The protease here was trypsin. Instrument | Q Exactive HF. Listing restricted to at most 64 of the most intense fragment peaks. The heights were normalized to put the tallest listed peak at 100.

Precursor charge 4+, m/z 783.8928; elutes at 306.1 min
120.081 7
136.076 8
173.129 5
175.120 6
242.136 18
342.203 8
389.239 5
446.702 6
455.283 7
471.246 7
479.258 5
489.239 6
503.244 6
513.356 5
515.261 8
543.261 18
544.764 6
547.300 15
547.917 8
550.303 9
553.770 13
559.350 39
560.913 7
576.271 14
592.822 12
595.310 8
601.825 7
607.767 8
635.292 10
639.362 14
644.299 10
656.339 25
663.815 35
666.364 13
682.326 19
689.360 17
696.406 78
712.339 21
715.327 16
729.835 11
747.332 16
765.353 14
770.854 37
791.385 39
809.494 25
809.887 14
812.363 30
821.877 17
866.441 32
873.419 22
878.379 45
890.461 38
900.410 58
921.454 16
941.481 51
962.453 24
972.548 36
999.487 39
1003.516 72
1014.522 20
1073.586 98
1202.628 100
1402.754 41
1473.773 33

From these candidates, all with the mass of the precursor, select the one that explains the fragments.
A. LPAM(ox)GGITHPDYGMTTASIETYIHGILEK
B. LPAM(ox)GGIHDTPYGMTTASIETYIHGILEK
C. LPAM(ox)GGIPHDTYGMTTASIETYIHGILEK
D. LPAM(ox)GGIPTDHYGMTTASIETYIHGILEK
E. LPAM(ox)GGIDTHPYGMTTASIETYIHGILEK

Candidate C, LPAM(ox)GGIPHDTYGMTTASIETYIHGILEK. Count the b and y ions that match: 15 for A, 15 for B, 17 for C, 15 for D and 15 for E.

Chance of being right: 99%
Marked peaks:
- imm(Y), 136.076
- y3, 389.239
- b6-CH4SO, 479.258
- b10++, 503.244
- a6, 515.261
- b6, 543.261
- b11-H2O++, 544.764
- b11++, 553.770
- y5, 559.350
- y10-H2O++, 592.822
- y10++, 601.825
- b12++, 635.292
- b7, 656.339
- b13++, 663.815
- y6, 696.406
- b15-H2O++, 770.854
- y7, 809.494
- b9, 890.461
- b18-H2O++, 900.410
- b10-CH4SO, 941.481
- y8, 972.548
- y9, 1073.586
- y10, 1202.628
- y12, 1402.754
- y13, 1473.773